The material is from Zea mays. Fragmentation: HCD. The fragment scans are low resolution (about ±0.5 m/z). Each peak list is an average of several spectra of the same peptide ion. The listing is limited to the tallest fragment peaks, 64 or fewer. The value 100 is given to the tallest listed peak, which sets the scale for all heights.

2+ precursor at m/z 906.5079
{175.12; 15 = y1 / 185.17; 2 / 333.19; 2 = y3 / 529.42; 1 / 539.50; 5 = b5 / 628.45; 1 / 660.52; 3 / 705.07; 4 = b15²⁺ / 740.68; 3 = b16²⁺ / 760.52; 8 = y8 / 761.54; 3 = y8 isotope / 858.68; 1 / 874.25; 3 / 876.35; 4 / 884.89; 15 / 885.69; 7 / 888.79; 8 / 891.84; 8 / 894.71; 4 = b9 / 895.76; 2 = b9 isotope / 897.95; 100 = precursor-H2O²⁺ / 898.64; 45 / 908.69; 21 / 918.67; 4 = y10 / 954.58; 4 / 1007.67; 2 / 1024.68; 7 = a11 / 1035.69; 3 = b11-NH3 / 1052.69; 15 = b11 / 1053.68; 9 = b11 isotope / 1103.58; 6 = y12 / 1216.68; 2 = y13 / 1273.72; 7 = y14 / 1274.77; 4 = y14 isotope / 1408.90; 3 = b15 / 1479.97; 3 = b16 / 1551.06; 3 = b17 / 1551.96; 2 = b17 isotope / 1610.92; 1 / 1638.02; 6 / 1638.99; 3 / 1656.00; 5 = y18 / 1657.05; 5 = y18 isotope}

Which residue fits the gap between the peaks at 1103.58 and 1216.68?
The observed gap, 113.10, agrees with the residue mass of leucine or isoleucine (L/I), 113.08.

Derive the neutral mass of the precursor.
With 1.00728 as the proton mass, (m/z − 1.00728) × 2 = 1811.001 Da.

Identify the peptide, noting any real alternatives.
RVGLIGLGQSAPSTAAASR
Confidence in the match: 0.99

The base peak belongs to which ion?
That's precursor-H2O²⁺ at m/z 897.95, in other words the whole peptide after loss of water.

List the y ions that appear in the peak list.
y1, y3, y8, y10, y12, y13, y14 and y18.